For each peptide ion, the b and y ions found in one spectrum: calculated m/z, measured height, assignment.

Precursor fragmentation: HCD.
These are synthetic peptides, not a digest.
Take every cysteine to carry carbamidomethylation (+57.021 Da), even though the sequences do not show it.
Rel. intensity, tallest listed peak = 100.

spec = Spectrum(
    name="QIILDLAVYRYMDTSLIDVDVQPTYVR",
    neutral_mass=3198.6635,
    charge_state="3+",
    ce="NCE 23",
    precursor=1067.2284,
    mass=[635.35,977.51,1191.60,763.41,1304.68,1062.56,862.48,1076.57,242.15,355.23,848.44,1005.04,175.12,583.34,948.50,767.47,1479.80,1185.70,1217.11,696.43,1169.60,866.53,891.96,274.19,1695.88,1594.83,437.25,797.92,674.88,468.32],
    RelativeIntensity=[100,76,75,50,38,35,29,27,27,21,16,15,13,12,12,11,10,9,8,8,8,8,7,7,7,6,6,6,5,4],
    label=["y5","y8","y10","y6","y11","b18^2","y7","y9","b2","b3","b14^2","b17^2","y1","b5","b16^2","b7","b12","b10","y20^2","b6","b20^2","b8","b15^2","y2","b14","b13","y3","b13^2","b11^2","b4"]
)

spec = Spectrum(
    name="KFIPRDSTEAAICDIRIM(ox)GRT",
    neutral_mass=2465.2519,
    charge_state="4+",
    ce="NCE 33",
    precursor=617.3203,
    mass=[431.75,780.06,693.34,731.04,731.04,120.07,608.82,569.28,696.86,276.17,276.17,661.34,389.25,625.82,665.36,573.30,537.78,802.89,593.31,761.38,333.19,489.26,855.42,660.99,422.74,473.26,912.93,1074.56,417.55,375.21,441.23,297.16,379.85],
    RelativeIntensity=[100,59,39,33,33,15,12,10,10,8,8,8,8,8,7,6,5,5,3,3,2,2,2,2,2,1,1,1,1,1,1,1,1],
    label=["y7^2","y20^3","y18^3","y19^3","b19^3","y1","b11^2","y9^2","y12^2","y2","b2","y11^2","b3","y10^2","b12^2","b10^2","b9^2","b14^2","y5","y13^2","y3","y8^2","y15^2","y17^3","b7^2","b8^2","y16^2","b9","y10^3","y6^2","y11^3","y5^2","y9^3"]
)

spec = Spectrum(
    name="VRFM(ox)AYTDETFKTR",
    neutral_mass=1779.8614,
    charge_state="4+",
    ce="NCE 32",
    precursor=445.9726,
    mass=[499.25,621.32,652.38,403.25,404.26,551.33,781.42,896.45,448.73,550.28,276.17,276.17,256.18,997.49,275.64,580.78,391.21,175.12,326.69,616.30,202.13,561.27,311.16,784.38],
    RelativeIntensity=[100,58,50,49,45,42,38,38,35,34,32,32,28,23,23,23,22,20,15,8,7,6,5,2],
    label=["y8^2","b5","y5","b3","y3","y4","y6","y7","y7^2","b4","y2","y4^2","b2","y8","b4^2","y9^2","y6^2","y1","y5^2","y10^2","b3^2","y13^3","b5^2","b6"]
)

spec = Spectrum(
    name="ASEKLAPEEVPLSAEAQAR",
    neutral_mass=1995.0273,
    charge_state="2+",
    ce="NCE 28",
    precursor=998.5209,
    mass=[1396.71,600.34,942.50,529.30,1467.74,1054.54,416.21,1580.83,1041.57,854.97,1170.61,955.47,919.49,445.25,826.43,288.12,732.36,645.33,574.29,175.12,697.39,1299.65,246.16],
    RelativeIntensity=[100,98,38,34,25,20,12,10,9,7,5,5,5,4,3,3,1,1,1,1,1,1,1],
    label=["y13","b6","y9","b5","y14","b10","b4","y15","y10","y16^2","y11","b9","y17^2","y4","b8","b3","y7","y6","y5","y1","b7","y12","y2"]
)

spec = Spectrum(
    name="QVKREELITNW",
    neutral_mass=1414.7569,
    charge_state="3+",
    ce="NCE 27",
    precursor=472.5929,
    mass=[205.10,606.34,498.80,549.32,442.25,883.50,319.14,228.13,996.58,770.42,646.36,775.40],
    RelativeIntensity=[100,62,29,23,17,13,9,8,7,6,6,4],
    label=["y1","b10^2","b8^2","b9^2","b7^2","b7","y2","b2","b8","b6","y5","y6"]
)

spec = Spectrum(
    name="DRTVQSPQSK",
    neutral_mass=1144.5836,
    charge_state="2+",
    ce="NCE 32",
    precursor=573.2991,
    mass=[687.34,515.79,912.45,234.14,147.11,600.31,999.49],
    RelativeIntensity=[100,99,75,74,66,41,41],
    label=["b6","y9^2","b8","y2","y1","b5","b9"]
)

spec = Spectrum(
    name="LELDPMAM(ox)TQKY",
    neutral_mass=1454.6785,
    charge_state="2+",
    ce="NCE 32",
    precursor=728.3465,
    mass=[243.13,985.45,493.23,1100.48,310.18,471.24,539.28,1213.56,757.35,182.08,888.40,686.32,356.22,438.23],
    RelativeIntensity=[100,74,37,17,12,11,11,11,10,9,7,6,5,3],
    label=["b2","y8","y8^2","y9","y2","b4","y4","y10","y6","y1","y7","y5","b3","y3"]
)

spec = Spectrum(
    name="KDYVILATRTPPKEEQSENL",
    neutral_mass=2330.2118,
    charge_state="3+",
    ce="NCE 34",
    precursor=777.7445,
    mass=[244.13,246.14,506.26,619.34,407.19,132.10,581.33,856.94,530.81,913.49,806.96,1170.56,1102.07,732.43,1161.66,1044.55,803.47,871.48,904.51,800.40,678.39,629.86],
    RelativeIntensity=[100,63,55,52,51,35,30,29,26,22,19,19,17,17,15,14,13,12,12,11,11,7],
    label=["b2","y2","b4","b5","b3","y1","b10^2","y15^2","b9^2","y16^2","b14^2","y10","y19^2","b6","b10","y18^2","b7","b15^2","b8","y14^2","b12^2","b11^2"]
)

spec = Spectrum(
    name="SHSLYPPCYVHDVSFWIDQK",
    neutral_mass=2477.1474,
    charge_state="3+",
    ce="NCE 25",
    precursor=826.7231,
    mass=[945.95,1127.54,225.10,1027.48,588.28,275.17,1102.50,1084.02,425.21,312.13,637.81,1137.56,147.11,1022.53,923.46,897.42],
    RelativeIntensity=[100,48,41,25,19,11,10,10,9,9,8,4,3,3,3,3],
    label=["y15^2","y18^2","b2","y16^2","b5","y2","b18^2","y17^2","b4","b3","y10^2","y9","y1","y8","y7","y14^2"]
)

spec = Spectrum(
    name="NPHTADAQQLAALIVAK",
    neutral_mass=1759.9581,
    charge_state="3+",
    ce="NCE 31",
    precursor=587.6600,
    mass=[685.46,614.42,798.54,418.19,835.37,354.16,636.27,482.22,707.31,963.43,317.22,926.60,543.39,218.15,430.30,147.11,538.76,521.25,318.64,574.28,212.10,349.16],
    RelativeIntensity=[100,52,47,42,29,28,28,28,28,25,20,18,16,16,14,11,8,5,5,4,3,3],
    label=["y7","y6","y8","b8^2","b8","b7^2","b6","b9^2","b7","b9","y3","y9","y5","y2","y4","y1","b10^2","b5","b6^2","b11^2","b2","b3"]
)